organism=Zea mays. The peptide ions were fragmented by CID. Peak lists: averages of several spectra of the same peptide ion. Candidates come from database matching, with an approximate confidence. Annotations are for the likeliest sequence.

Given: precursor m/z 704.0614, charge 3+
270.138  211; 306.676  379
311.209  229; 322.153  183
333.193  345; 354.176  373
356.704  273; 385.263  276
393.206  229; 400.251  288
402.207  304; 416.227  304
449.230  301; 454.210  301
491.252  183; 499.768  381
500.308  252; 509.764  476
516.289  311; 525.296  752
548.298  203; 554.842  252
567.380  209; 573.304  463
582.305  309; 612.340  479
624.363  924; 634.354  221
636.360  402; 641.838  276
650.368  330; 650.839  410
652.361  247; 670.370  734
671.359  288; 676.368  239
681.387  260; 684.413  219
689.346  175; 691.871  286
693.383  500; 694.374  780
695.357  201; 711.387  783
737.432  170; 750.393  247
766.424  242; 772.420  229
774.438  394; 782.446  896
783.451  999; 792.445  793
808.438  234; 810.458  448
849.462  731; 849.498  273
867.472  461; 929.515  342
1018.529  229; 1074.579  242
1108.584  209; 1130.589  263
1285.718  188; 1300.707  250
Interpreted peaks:
402.207 → y3 +FVH
612.340 → y5 +PL
306.676 → y5^2+
782.446 → y7 +LG
929.515 → y8 +F
1130.589 → y11 +GGS
1300.707 → y13 +GI
650.839 → y13^2+
525.296 → b5
624.363 → b6 +V
711.387 → b7 +S
810.458 → b8 +V
867.472 → b9 +G
499.768 → y9-H2O^2+
641.838 → y13-H2O^2+
693.383 → b7-H2O
694.374 → b7-NH3
792.445 → b8-H2O
849.462 → b9-H2O
Putative peptide: PLTNVVSVGIGGSFLGPLFVH
Posterior probability: 99%
PTMs: none
Elemental formula: C100H156N24O26
Monoisotopic mass: 2109.1623 Da
Organism: Zea mays
Order taken from the database: P1-V5, G11-S13, L15-G16, P17-L18, F19-H21